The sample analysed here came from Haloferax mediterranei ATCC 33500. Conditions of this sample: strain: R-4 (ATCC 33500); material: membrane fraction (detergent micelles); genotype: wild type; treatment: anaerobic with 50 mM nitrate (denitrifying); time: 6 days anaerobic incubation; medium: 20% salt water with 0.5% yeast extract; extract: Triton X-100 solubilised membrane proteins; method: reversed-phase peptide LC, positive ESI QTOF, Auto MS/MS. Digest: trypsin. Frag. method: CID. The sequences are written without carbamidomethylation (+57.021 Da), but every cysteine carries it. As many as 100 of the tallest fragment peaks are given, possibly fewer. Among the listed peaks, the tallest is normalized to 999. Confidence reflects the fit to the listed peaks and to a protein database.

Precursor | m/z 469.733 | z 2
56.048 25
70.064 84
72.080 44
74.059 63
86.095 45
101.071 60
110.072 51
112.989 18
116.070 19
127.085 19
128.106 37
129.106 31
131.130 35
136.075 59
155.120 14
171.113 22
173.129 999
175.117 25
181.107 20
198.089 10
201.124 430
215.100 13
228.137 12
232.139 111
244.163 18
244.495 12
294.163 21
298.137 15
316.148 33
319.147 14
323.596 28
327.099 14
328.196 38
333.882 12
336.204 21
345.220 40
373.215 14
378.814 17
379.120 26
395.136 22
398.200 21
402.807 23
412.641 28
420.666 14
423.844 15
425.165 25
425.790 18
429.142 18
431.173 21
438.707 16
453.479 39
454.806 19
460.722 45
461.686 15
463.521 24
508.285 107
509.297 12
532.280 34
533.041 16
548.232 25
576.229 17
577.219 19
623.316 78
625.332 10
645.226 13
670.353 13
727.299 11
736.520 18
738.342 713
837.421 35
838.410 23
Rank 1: TVDDYIGR
Estimated confidence: very high
Modified residues: none | Intensity explained: 72% | Protein's organism: Haloferax mediterranei
Explained peaks: {"173.129": "a(2)", "738.342": "y(6)", "201.124": "b(2)", "232.139": "y(2)", "508.285": "y(4)", "623.316": "y(5)", "74.059": "a(1)", "136.075": "immonium Y", "460.722": "prec-H2O²⁺", "86.095": "immonium L/I", "72.080": "immonium V", "345.220": "y(3)", "328.196": "y(3)-NH3", "837.421": "y(7)", "316.148": "b(3)", "175.117": "y(1)", "171.113": "IG internal", "431.173": "b(4)", "576.229": "b(5)-H2O", "298.137": "b(3)-H2O", "215.100": "VD internal"}